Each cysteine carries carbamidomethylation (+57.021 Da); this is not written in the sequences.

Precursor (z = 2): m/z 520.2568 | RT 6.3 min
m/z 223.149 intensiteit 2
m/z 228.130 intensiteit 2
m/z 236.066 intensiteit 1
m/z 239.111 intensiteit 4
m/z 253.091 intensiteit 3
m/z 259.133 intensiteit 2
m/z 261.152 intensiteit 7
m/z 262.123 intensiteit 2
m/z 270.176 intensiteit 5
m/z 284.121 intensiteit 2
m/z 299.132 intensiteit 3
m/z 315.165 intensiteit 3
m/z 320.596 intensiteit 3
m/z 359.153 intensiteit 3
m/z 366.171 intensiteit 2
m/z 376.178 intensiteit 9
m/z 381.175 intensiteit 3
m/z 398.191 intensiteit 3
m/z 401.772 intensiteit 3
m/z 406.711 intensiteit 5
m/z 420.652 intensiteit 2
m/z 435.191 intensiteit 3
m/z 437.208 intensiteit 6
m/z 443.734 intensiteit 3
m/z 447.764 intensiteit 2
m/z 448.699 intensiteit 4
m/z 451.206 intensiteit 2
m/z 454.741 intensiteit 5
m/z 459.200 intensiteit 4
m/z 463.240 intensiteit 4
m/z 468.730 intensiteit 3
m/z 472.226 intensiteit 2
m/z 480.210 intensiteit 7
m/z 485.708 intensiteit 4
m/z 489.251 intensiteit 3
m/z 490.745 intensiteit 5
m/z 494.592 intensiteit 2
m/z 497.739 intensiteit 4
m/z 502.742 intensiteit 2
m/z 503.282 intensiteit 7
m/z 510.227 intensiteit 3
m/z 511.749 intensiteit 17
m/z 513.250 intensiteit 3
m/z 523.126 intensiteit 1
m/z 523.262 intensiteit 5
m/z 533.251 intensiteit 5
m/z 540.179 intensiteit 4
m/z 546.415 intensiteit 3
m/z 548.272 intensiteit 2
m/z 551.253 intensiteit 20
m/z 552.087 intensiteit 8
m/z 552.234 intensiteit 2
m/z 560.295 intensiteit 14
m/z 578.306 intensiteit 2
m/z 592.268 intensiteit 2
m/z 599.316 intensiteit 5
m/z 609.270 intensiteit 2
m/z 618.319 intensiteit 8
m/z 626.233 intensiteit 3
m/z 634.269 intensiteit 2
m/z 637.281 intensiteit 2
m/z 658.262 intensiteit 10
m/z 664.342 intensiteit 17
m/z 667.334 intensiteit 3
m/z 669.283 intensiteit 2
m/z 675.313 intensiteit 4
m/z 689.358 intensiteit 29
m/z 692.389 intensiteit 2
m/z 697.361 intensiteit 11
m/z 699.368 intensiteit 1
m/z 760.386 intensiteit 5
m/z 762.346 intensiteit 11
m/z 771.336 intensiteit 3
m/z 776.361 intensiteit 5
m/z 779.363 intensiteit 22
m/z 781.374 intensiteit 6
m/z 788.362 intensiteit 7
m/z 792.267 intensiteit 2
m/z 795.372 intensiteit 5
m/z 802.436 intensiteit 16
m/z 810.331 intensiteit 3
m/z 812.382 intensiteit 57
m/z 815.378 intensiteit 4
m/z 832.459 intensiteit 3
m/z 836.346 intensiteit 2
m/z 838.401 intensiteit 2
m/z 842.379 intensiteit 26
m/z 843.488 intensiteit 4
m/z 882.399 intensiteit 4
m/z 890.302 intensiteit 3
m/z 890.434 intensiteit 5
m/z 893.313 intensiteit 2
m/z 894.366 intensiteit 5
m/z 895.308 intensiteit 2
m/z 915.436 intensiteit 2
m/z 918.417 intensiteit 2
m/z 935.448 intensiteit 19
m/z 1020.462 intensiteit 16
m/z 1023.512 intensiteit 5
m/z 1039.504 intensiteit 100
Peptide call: NLDHAIDNK (near certain, 99%)
PTMs: none; Chemical formula: C43H70N14O16; Calculated mass: 1038.5094 Da; Precursor error: -10.0 ppm; Backbone bonds with an ion: 7 of 8; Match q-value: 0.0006; Source protein: Polyadenylate-binding protein (PDIGIT_LOCUS3702, A0A9W4U8A2); Residues: 144-152; Protein's organism: Periconia digitata; Neutral mass: 1038.499 Da; Stretches of unproven order: N8-K9
Fragment ions: 228.13: b2 | 261.15: y2 | 315.17: a3 | 359.15: y3-NH3 | 366.17: int. LDH | 376.18: y3 | 381.18: b7-H2O^2 | 398.19: y7-NH3^2 | 437.21: int. LDHA | 463.24: y8^2 | 480.21: b4 | 511.75: parent-NH3^2 | 533.25: b5-H2O | 551.25: b5 | 560.30: y5 | 664.34: b6 | 697.36: y6 | 762.35: b7-NH3 | 779.36: b7 | 795.37: y7-NH3 | 812.38: y7 | 1039.50: parent

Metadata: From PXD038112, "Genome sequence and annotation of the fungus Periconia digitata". Sample organism: Periconia digitata. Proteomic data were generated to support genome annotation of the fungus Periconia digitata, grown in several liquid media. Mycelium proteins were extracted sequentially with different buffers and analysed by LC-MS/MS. For digestion, trypsin was used. The measurements were made on timsTOF Pro.